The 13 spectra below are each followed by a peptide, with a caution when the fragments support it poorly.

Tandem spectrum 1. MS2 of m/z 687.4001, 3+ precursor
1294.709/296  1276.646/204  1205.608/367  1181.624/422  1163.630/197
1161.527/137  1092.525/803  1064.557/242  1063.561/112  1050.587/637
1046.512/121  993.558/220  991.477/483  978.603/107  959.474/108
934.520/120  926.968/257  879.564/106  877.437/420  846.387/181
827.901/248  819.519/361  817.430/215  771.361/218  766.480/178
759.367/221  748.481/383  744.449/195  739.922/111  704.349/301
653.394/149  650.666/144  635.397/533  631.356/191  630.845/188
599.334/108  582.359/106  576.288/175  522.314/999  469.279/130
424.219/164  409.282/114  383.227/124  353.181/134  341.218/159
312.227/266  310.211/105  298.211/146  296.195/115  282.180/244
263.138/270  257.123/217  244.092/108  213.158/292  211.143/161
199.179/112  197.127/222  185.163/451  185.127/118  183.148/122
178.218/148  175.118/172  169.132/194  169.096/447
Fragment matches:
y1 +R	175.12
y4 +PHL	522.31
y5 +L	635.40
y6 +I	748.48
y7 +A	819.52
y8 +C[+71.0371]	993.56
y9 +G	1050.59
y10 +M	1181.62
y11 +L	1294.71
y13^2 +AI	739.92
b2 +IV	213.16
b3 +Q	341.22
b4 +Q	469.28
b5 +I	582.36
b6 +A	653.39
b7 +I	766.48
b8 +L	879.56
a2	185.16
internal IAI	298.21
Assignment: IVQQIAILMGC[+71.0371]AILPHLR
P(correct): 0.75

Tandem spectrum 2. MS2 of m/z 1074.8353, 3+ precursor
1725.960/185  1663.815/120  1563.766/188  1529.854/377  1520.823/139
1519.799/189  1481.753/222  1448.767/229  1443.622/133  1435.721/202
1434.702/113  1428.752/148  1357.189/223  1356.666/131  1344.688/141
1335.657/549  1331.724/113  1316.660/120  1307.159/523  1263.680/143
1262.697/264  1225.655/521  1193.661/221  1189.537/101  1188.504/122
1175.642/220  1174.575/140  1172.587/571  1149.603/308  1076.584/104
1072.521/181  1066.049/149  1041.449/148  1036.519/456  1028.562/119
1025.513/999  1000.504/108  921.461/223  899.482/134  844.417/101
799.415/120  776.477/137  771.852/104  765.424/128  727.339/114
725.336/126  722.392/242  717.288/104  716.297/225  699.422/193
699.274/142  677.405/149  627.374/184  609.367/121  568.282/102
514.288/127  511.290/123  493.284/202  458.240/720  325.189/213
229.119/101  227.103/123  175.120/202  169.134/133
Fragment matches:
y1 +R	175.12
y4 +PGE	458.24
y7 +NNI	799.42
y9 +PE	1025.51
y10 +F	1172.59
y11 +Y	1335.66
y12 +V	1434.70
y13 +E	1563.77
b7	716.30
b10 +PPM	1041.45
b11 +F	1188.50
b7-17	699.27
b14-17	1443.62
internal NIP	325.19
internal PENNI	568.28
Assignment: VGDTNDNPPMFGQSVVEVYFPENNIPGER isolated at M+1
P(correct): 0.90

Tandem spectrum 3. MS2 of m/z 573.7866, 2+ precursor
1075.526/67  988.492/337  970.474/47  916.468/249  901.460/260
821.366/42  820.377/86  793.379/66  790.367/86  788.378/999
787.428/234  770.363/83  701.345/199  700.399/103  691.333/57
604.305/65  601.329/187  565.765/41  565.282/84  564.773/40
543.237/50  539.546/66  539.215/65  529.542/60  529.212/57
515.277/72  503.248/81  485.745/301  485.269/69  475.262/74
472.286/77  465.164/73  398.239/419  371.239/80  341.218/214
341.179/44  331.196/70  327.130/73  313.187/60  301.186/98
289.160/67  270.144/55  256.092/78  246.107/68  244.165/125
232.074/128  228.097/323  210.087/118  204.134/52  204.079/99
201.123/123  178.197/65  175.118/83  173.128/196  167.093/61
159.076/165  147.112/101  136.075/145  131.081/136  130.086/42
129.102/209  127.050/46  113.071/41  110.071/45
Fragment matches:
y1 +K	147.11
y2 +P	244.17
y3 +P	341.22
y5 +SS	515.28
y6 +E[+57.0215]	701.35
y7 +S	788.38
y8 +L	901.46
y9 +S	988.49
y10 +S	1075.53
b2 +AS	159.08
b3 +S	246.11
y1-18	129.10
y1-17	130.09
y7-18	770.36
y9-18	970.47
y9-18^2	485.75
b3-18	228.10
b4-18	341.18
a2	131.08
prec-18^2	564.77
internal SL-28	173.13
internal SL	201.12
Assignment: ASSLSE[+57.0215]SSPPK
P(correct): 0.70

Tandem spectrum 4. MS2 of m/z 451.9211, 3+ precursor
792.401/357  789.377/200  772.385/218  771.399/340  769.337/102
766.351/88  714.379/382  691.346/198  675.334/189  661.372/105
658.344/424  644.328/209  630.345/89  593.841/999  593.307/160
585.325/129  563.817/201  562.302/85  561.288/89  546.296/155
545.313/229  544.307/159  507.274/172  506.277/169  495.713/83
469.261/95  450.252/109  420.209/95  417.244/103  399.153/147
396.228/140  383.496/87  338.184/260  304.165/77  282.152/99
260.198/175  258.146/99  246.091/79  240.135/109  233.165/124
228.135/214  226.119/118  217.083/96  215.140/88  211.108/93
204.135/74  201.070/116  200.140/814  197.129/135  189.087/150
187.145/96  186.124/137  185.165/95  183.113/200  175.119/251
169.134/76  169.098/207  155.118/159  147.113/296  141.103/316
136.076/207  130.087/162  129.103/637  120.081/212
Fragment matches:
y1 +K	147.11
y6	771.40
y7^2 +K	450.25
y8^2 +N	507.27
y9^2 +L	563.82
b2 +NI	228.14
y1-18	129.10
y1-17	130.09
y2-17	258.15
b2-17	211.11
a2	200.14
Assignment: NILNKPE[+57.0215]VNQK
P(correct): 0.35
Also possible: NILNK[+57.0215]PEVNQK (prob. 0.35)
Too few site-determining ions to place the modification firmly.

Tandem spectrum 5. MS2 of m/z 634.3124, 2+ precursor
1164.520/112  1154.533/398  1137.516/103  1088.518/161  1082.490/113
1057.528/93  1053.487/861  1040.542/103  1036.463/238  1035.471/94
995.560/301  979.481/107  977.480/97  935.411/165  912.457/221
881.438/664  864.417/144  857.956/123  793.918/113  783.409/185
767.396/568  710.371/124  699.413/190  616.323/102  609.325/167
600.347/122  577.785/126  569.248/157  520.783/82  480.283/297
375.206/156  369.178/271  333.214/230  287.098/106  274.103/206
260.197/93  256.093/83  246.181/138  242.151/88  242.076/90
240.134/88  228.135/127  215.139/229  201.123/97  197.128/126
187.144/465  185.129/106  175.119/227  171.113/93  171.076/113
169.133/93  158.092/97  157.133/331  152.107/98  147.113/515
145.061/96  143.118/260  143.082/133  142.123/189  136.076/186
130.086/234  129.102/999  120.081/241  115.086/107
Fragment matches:
y1 +K	147.11
y2 +V	246.18
y3 +S	333.21
y4 +F	480.28
y5 +E	609.33
y6 +T	710.37
y7 +G	767.40
y8 +N	881.44
y9 +D[+57.0215]	1053.49
y10 +T	1154.53
b2 +LT	215.14
b8	935.41
y1-18	129.10
y1-17	130.09
y8-17	864.42
y9-18	1035.47
y9-17	1036.46
y10-17	1137.52
b2-18	197.13
b3-18	369.18
a2	187.14
internal TD[+57.0215]-18	256.09
internal TD[+57.0215]	274.10
internal D[+57.0215]N	287.10
immonium F	120.08
Assignment: LTD[+57.0215]NGTEFSVK
P(correct): 0.90

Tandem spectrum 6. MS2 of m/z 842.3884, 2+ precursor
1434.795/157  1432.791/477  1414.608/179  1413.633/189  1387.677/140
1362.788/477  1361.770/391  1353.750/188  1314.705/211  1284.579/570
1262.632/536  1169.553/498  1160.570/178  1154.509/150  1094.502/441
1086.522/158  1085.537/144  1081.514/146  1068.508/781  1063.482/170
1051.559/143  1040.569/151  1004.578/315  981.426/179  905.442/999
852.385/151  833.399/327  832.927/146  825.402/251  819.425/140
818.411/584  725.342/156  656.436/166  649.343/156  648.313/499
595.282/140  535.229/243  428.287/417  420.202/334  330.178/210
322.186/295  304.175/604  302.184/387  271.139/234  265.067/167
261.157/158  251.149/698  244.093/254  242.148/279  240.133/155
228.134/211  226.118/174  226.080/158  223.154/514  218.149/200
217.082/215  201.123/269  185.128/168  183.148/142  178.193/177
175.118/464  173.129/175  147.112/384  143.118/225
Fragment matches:
y1 +R	175.12
y3 +C[+71.0371]A	420.20
y4 +D	535.23
y5 +L	648.31
y7 +GI	818.41
y8 +S	905.44
y9 +Y	1068.51
y10 +T	1169.55
y11 +D	1284.58
y12 +E	1413.63
b3 +GVN	271.14
Assignment: GVNEDTYSGILDC[+71.0371]AR
P(correct): 0.75

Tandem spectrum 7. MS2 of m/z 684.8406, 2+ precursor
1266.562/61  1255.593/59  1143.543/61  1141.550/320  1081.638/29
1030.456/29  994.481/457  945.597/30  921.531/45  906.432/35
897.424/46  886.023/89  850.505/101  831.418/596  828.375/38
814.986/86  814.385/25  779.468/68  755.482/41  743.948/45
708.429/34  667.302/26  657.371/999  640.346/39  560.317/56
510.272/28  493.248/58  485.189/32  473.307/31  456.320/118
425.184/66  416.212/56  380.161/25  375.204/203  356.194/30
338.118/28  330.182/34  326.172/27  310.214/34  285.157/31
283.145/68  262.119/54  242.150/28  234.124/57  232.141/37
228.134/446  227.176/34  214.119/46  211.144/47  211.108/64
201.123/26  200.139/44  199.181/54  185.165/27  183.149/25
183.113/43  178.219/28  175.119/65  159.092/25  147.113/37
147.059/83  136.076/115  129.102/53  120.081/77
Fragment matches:
y1 +R	175.12
y2 +G	232.14
y6	560.32
y7 +P	657.37
y8 +C[+71.0371]	831.42
y8^2	416.21
y9 +Y	994.48
y10 +F	1141.55
y11 +N	1255.59
b2 +IN	228.13
b3 +F	375.20
y7-17	640.35
y8-17	814.39
b2-17	211.11
a2	200.14
internal NF-28	234.12
internal ALG	242.15
internal NF	262.12
internal YC[+71.0371]	338.12
internal NFY	425.18
internal FYC[+71.0371]	485.19
immonium F	120.08
immonium Y	136.08
Assignment: INFYC[+71.0371]PGSALGR
P(correct): 0.90

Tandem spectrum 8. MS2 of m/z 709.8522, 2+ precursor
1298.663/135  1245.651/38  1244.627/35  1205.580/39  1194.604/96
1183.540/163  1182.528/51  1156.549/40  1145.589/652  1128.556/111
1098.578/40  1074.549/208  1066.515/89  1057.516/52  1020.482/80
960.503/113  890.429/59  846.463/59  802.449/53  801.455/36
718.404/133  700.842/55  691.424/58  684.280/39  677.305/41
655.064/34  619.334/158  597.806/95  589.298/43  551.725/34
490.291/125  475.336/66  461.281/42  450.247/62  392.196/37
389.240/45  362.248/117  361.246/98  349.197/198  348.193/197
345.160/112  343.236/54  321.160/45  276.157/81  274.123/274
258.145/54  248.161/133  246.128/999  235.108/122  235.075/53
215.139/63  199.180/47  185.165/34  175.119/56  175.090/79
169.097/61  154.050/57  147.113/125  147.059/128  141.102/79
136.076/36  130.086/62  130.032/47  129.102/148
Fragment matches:
y1 +K	147.11
y2 +E	276.16
y3 +L	389.24
y4 +T	490.29
y5 +E	619.33
y6 +V	718.40
y7 +Q	846.46
y8 +N	960.50
y9 +N	1074.55
y10 +A	1145.59
b2 +C[+71.0371]V	274.12
b3 +A	345.16
y1-18	129.10
y1-17	130.09
y2-18	258.15
y9-17	1057.52
y10-17	1128.56
b6-17	684.28
a1	147.06
a2	246.13
prec-18^2	700.84
internal TL	215.14
Assignment: C[+71.0371]VANNQVETLEK
P(correct): 0.70

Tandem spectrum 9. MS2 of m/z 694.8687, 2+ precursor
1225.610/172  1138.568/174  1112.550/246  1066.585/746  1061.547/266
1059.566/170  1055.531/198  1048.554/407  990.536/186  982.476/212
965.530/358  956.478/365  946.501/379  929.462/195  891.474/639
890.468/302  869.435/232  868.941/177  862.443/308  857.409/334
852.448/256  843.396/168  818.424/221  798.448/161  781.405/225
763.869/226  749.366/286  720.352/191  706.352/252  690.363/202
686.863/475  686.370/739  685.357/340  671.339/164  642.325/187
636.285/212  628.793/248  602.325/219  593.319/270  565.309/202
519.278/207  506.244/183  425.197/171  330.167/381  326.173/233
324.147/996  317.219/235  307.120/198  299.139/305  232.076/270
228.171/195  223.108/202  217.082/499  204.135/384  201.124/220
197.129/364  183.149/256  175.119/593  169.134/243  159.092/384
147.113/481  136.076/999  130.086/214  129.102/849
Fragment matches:
y1 +K	147.11
y4 +C[+71.0371]NA	506.24
y6 +AL	690.36
y7 +Q	818.42
y9 +LQ	1059.57
b2 +SE	217.08
b3 +L	330.17
y1-18	129.10
y1-17	130.09
y2-17	201.12
y8-17	929.46
b11-17	1225.61
Assignment: SELLQQALC[+71.0371]NAK
P(correct): 0.40

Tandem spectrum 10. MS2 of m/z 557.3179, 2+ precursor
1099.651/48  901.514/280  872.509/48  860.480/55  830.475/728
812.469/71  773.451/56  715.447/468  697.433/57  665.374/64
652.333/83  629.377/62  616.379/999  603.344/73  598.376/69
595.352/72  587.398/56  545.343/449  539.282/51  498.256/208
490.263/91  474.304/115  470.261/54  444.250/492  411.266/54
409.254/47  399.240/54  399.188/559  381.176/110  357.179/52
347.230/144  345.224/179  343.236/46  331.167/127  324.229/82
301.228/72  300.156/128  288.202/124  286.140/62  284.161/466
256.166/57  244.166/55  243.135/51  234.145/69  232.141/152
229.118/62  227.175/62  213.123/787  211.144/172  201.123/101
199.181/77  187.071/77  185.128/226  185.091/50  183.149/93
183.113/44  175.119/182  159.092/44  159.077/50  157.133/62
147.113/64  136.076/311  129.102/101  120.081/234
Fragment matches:
y1 +R	175.12
y2 +G	232.14
y3 +L	345.22
y5 +TV	545.34
y6 +A	616.38
y7 +V	715.45
y8 +D	830.48
y9 +A	901.51
b2 +[+27.9949]-AL	213.12
b3 +A	284.16
b4 +D	399.19
b5 +V	498.26
y7-18	697.43
y8-18	812.47
b4-18	381.18
b7-18	652.33
a2	185.13
a3	256.17
a5	470.26
internal AD-28	159.08
internal TV-18	183.11
internal AD	187.07
internal TV	201.12
internal ADV	286.14
internal LAD	300.16
internal ADVA	357.18
Assignment: [+27.9949]-ALADVATVLGR
P(correct): 0.90

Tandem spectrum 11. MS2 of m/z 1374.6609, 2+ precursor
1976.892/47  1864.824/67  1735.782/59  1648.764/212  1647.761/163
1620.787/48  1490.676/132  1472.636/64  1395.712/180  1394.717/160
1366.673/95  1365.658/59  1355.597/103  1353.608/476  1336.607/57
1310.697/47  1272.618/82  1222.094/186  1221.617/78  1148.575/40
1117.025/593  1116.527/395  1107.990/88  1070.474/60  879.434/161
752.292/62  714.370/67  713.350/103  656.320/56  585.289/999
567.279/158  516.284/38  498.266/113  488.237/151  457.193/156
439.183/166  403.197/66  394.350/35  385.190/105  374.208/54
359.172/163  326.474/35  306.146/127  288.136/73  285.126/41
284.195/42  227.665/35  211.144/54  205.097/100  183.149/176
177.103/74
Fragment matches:
y4	488.24
y5 +P	585.29
y6 +A	656.32
y7 +G	713.35
y10 +NNE	1070.47
y12 +PW	1353.61
y13 +H	1490.68
y17	1976.89
y20^2 +PGT	1116.53
b2 +GF	205.10
b3 +T	306.15
b4 +P	403.20
b5 +I	516.28
b13	1394.72
y5-18	567.28
y13-18	1472.64
b3-18	288.14
b4-18	385.19
b5-18	498.27
a2	177.10
prec-17^2	1365.66
internal PI-28	183.15
internal PI	211.14
internal PPED	439.18
y20^2+i	1117.03
b13+i	1395.71
Assignment: GFTPIPGTIEMLHPWNNEGAPPEDK isolated at M+1
P(correct): 0.99

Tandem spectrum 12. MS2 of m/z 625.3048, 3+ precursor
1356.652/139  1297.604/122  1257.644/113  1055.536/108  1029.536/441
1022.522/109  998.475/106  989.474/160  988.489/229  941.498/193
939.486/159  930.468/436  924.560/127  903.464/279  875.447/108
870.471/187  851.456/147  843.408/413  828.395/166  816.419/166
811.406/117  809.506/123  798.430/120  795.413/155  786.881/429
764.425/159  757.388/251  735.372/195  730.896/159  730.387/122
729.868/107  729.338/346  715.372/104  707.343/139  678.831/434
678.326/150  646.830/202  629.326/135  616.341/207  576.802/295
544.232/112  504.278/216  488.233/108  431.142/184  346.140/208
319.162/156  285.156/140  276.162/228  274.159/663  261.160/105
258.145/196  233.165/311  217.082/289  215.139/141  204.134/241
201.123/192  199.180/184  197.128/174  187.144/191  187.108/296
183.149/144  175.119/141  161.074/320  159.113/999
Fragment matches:
y4	488.23
y6 +AR	715.37
y7 +T	816.42
y8 +N	930.47
y9 +V	1029.54
y11 +DI	1257.64
y11^2	629.33
y14^2 +DAE	786.88
y15^2 +L	843.41
y2-18	258.15
a1	161.07
a2	274.16
internal DAED	431.14
Assignment: [+57.0215]-MLDAEDIVNTARPDEK
P(correct): 0.50
Also possible: M[+57.0215]LDAEDIVNTARPDEK (prob. 0.35)
Too few site-determining ions to place the modification firmly.

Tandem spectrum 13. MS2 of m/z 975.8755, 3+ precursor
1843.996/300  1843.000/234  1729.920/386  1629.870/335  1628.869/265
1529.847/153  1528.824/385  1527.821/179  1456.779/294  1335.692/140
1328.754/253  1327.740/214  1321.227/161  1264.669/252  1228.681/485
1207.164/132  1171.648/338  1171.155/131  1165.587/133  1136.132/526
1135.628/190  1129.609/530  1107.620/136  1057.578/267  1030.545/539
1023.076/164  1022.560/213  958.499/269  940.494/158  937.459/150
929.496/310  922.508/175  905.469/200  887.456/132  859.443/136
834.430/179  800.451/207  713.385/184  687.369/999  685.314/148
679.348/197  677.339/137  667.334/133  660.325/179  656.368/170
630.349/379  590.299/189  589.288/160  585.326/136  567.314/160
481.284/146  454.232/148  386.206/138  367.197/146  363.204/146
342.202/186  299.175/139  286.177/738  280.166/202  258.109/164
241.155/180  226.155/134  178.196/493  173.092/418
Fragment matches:
y5	687.37
y6 +I	800.45
y7 +E	929.50
y8 +T	1030.55
y9 +V	1129.61
y10 +V	1228.68
y11 +V	1327.74
y12 +E	1456.78
y13 +A	1527.82
y14 +T	1628.87
y15 +T	1729.92
y16 +L	1843.00
y19^2 +ASL	1057.58
y21^2 +GV	1135.63
y22^2 +A	1171.16
b2 +TA	173.09
b3 +L	286.18
b6 +LDA	585.33
b7 +A	656.37
b8 +G	713.39
b6-18	567.31
internal PK	226.16
internal DAA	258.11
internal LLD	342.20
y22^2+i	1171.65
y11+i	1328.75
y14+i	1629.87
y16+i	1844.00
Assignment: TALLDAAGVASLLTTAEVVVTEIPKE[+57.0215]EK
P(correct): 0.35
Also possible: TALLDAAGVASLLTTAEVVVTEIPKEE[+57.0215]K (prob. 0.30); TALLDAAGVASLLTTAEVVVTEIPK[+57.0215]EEK (prob. 0.05)
Too few site-determining ions to place the modification firmly.

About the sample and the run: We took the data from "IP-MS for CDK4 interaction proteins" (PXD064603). Species of origin: Homo sapiens. Flag immunoprecipitation-mass spectrometry was used to find proteins that interact with CDK4, seeking deubiquitinases that control CDK4 stability. HEK-293T cells were transfected with Flag-tagged CDK4 or an empty Flag vector and the anti-Flag pull-downs were compared. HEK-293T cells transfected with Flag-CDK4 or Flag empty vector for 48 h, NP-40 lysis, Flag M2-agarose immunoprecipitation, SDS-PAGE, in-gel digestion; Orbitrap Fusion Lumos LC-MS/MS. Experimental condition: strain: HEK-293T; material: cells; genotype: Flag-CDK4 overexpression; treatment: anti-Flag immunoprecipitation; time: 48 h after transfection; extract: Flag M2-agarose pull-down, SDS-PAGE. Proteolytic enzyme: trypsin. Mass spectrometer Orbitrap Fusion Lumos, fragmentation HCD.